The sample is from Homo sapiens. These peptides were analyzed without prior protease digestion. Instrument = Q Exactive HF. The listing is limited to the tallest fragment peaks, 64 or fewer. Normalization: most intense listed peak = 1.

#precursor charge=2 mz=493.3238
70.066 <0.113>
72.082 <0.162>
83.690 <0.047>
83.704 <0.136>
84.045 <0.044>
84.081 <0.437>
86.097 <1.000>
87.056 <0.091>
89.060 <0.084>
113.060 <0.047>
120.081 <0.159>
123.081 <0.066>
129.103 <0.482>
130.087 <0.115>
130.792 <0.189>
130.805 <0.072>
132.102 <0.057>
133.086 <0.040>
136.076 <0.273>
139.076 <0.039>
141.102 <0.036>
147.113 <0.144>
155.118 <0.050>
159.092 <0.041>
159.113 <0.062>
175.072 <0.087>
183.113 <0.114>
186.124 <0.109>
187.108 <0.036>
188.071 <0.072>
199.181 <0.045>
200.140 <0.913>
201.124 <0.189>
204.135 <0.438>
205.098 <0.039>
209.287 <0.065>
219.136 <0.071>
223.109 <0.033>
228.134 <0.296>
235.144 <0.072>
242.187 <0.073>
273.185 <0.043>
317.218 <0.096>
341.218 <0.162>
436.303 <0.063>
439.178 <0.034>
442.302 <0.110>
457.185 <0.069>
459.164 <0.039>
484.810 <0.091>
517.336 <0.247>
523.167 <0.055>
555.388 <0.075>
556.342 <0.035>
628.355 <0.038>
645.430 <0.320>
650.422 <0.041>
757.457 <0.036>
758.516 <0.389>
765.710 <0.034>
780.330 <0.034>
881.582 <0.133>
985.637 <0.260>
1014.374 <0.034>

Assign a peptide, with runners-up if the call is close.
1. NLLKSLIGK (confident)

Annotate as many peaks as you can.
147.113,y1
204.135,y2
317.218,y3
517.336,y5
645.430,y6
758.516,y7
436.303,y8++
228.134,b2
341.218,b3
556.342,b5
129.103,y1-H2O
130.087,y1-NH3
186.124,y2-H2O
187.108,y2-NH3
87.056,a1
200.140,a2
484.810,prec-NH3++
985.637,prec
183.113,int. SL-H2O
201.124,int. SL
242.187,int. LK
442.302,int. LLKS
84.081,immonium K-NH3
86.097,immonium L/I

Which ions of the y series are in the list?
y1, y2, y3, y5, y6, y7 and y8.

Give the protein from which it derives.
ADP-ribosylation factor 3 (ARF3, P61204), residues 7 to 15.

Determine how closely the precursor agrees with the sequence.
The m/z calculates to 493.3239, so the error is -0.1 ppm.

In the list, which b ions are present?
b2, b3 and b5.